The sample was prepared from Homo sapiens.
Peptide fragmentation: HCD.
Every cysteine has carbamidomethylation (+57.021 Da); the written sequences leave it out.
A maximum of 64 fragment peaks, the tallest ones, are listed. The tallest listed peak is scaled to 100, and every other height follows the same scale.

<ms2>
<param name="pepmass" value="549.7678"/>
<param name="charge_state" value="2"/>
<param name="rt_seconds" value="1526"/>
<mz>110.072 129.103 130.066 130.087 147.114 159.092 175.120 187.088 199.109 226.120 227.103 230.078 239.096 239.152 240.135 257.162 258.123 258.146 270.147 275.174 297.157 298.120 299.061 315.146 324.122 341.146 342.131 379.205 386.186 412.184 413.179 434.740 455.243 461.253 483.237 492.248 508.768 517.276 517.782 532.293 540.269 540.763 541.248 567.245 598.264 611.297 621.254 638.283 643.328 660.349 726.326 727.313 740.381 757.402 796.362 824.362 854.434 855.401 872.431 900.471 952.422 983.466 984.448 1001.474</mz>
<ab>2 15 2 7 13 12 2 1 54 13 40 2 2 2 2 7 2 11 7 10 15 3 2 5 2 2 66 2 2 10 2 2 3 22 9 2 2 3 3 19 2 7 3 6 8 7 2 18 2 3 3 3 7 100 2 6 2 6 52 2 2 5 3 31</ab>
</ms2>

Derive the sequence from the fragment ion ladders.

Neutral precursor mass: 1097.521 Da, from m/z 549.7678 at charge 2+.

We read the y series from the C-terminus, starting from water plus a proton (19.018):
y1 147.114: +128.096 = K
y2 275.174: +128.060 = Q
y3 461.253: +186.079 = W
y4 532.293: +71.040 = A
y5 660.349: +128.056 = Q
y6 757.402: +97.053 = P
y7 872.431: +115.029 = D
y8 1001.474: +129.043 = E
Remainder from the last y ion to MH+: 97.05 = P

With a proton (1.007) as the starting point, the b ladder from the N-terminus reads:
b2 227.103: +226.096 = a gap that fits E + P (order open)
b3 342.131: +115.028 = D
b5 567.245: +225.114 = a gap that fits P + Q (order open)
b6 638.283: +71.038 = A
b7 824.362: +186.079 = W
b8 952.422: +128.060 = Q
Subtract the last b ion from the whole peptide (MH+, less water): 128.10 = K

So the match is PEDPQAWQK, and its mass works out to 1097.514 Da.

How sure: 99%
Ion assignments:
129.103	y1-H2O
130.087	y1-NH3
147.114	y1
159.092	Imm-W
199.109	a2
226.120	internal PQ
227.103	b2
257.162	y2-H2O
258.123	internal AW
258.146	y2-NH3
275.174	y2
297.157	internal PQA
315.146	internal WQ
324.122	b3-H2O
341.146	internal DPQ
342.131	b3
379.205	y6^2
386.186	internal QAW
412.184	internal DPQA
461.253	y3
483.237	internal PQAW
532.293	y4
540.763	precursor-H2O^2
567.245	b5
611.297	internal PQAWQ
621.254	b6-NH3
638.283	b6
643.328	y5-NH3
660.349	y5
740.381	y6-NH3
757.402	y6
796.362	a7
824.362	b7
855.401	y7-NH3
872.431	y7
952.422	b8
983.466	y8-H2O
984.448	y8-NH3
1001.474	y8